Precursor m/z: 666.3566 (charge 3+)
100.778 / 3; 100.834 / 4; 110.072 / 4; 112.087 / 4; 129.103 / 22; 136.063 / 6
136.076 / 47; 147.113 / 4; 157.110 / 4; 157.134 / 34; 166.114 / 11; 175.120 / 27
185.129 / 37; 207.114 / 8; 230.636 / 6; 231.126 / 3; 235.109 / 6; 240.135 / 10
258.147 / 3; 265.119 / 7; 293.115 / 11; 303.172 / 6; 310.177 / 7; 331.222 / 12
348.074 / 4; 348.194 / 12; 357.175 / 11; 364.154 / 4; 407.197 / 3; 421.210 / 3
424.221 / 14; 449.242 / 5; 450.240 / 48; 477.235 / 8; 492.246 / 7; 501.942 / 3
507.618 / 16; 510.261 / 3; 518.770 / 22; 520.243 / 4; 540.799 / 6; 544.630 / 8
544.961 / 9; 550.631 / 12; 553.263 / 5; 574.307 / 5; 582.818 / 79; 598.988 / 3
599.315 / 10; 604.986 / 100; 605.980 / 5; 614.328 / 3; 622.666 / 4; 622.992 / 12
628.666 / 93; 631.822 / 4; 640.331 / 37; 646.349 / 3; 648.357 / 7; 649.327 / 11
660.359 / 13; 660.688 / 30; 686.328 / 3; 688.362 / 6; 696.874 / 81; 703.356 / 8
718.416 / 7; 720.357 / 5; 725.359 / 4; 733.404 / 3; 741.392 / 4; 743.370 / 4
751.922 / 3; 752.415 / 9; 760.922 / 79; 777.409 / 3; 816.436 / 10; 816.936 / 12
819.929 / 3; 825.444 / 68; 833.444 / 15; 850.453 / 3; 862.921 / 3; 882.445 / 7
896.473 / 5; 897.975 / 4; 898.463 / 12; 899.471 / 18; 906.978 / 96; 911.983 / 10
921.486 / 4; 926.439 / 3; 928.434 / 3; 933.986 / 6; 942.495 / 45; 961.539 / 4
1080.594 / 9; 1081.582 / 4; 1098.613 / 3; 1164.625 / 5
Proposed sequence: IAYEKLDKHPVNEERR
ID confidence: high
Modifications: none | Calculated mass: 1996.0490 Da | Share of listed intensity explained: 84% | Protein: 2,3-bisphosphoglycerate-independent phosphoglycerate mutase (apgM, Q6LXB3) | Position in protein: 193-208 | Protein's organism: Methanococcus maripaludis | Order not shown by the fragments: P10-V11, N12-E13
Labelled peaks:
y(14)+++	604.99
y(14)++	906.98
y(15)+++	628.67
y(11)++	696.87
y(9)++	582.82
y(12)++	760.92
y(13)++	825.44
y(7)++	450.24
Y immonium	136.08
y(15)++	942.50
y(10)++	640.33
b(2)	185.13
a(2)	157.13
precursor-NH3+++	660.69
y(1)	175.12
y(8)++	518.77
y(7)	899.47
b(7)	833.44
precursor-H2O+++	660.36
y(13)+++	550.63
y(14)-NH3++	898.46
b(3)	348.19
y(13)-NH3++	816.94
y(2)	331.22
y(2)++	166.11
YE internal	293.12
b(15)++	911.98
EK-H2O internal	240.14
y(13)-H2O++	816.44
b(9)-H2O	1080.59
y(12)-NH3++	752.42
AY-CO internal	207.11
y(5)	703.36
b(4)	477.24
b(6)	718.42
YE-CO internal	265.12
y(7)-NH3	882.45
AYEK internal	492.25
y(11)-NH3++	688.36
AY internal	235.11
y(3)++	230.64
b(9)-H2O++	540.80
y(15)-NH3++	933.99
b(5)++	303.17
a(4)	449.24
y(9)-NH3++	574.31
y(9)	1164.63
b(9)-NH3	1081.58
AYE internal	364.15
PVNEER internal	725.36
y(1)-H2O	157.11
y(10)-NH3++	631.82
y(14)-H2O++	897.98
H immonium	110.07
b(8)	961.54
R-NH3 immonium	112.09
y(8)-NH3++	510.26
EK internal	258.15
y(12)-H2O++	751.92
YEK internal	421.21
y(5)-NH3	686.33

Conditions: The study's record names Nitratidesulfovibrio vulgaris str. Hildenborough and Methanococcus maripaludis S2. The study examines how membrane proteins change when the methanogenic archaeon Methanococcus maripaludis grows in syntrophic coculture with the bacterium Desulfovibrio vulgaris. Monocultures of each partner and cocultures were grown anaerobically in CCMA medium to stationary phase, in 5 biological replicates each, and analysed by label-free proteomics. The sample: material: whole cells; medium: CCMA medium, anaerobic, 37 °C; time: stationary phase. Proteins were proteolysed with trypsin. Instrument: Orbitrap Exploris 480 (fragmentation by HCD).